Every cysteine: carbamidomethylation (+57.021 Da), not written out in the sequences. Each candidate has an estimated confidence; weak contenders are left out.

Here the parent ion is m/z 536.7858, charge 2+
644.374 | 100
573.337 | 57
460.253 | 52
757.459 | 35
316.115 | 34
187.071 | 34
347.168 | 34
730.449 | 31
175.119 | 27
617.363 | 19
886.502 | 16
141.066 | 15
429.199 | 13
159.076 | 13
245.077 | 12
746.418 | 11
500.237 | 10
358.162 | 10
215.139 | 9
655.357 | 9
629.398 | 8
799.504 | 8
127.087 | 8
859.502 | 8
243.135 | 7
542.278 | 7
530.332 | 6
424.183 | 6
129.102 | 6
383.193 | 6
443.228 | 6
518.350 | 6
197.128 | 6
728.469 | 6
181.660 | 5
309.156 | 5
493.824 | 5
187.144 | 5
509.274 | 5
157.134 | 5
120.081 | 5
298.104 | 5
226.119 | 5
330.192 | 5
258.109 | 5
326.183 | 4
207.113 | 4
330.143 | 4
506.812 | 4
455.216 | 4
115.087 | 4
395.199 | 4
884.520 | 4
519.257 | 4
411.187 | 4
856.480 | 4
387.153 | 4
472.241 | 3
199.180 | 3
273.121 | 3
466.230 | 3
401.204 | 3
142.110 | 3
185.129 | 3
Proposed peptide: ADELAILGDR
Chance of being right: 50%
Competing matches: ADELALLGDR (confidence 50%)
Precursor neutral mass: 1071.557 Da
Interpreted peaks, assuming the first:
  175.119 y1
  347.168 y3
  460.253 y4
  573.337 y5
  644.374 y6
  757.459 y7
  886.502 y8
  187.071 b2
  316.115 b3
  429.199 b4
  500.237 b5
  273.121 y2-NH3
  330.143 y3-NH3
  443.228 y4-NH3
  298.104 b3-H2O
  411.187 b4-H2O
  159.076 a2
  401.204 a4
  472.241 a5
  157.134 internal LA-CO
  185.129 internal LA
  215.139 internal EL-CO
  243.135 internal EL
  245.077 internal DE
  358.162 internal DEL
Looks chimeric with: SGQAVVELLR (2+), giving y4 530.332, y5 629.398, y6 728.469, y7 799.504

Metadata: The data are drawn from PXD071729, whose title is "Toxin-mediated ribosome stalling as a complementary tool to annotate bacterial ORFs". The sample was prepared from Mycobacterium tuberculosis H37Rv. enzyme=trypsin. Mass spectrometer used: Orbitrap Eclipse.